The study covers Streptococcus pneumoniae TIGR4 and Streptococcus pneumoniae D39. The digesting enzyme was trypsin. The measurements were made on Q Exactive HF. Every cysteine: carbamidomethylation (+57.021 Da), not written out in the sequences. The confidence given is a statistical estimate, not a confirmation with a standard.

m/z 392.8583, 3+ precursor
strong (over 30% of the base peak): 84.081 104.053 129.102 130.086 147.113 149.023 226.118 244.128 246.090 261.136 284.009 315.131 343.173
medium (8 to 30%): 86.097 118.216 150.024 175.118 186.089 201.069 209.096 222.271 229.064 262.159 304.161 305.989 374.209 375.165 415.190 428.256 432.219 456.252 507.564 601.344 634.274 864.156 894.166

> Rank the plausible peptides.
* RGELSSDQER, 99%

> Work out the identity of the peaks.
y(1) +R 175.118; y(2) +E 304.161; y(3) +Q 432.219; y(5) +SD 634.274; b(3) +RGE 343.173; b(4) +L 456.252; y(3)-NH3 415.190; imm(L/I) 86.097

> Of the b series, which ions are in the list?
b3 and b4.

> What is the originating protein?
Phosphoenolpyruvate carboxylase (ppc, Q04KL8, Streptococcus pneumoniae), residues 872 to 881.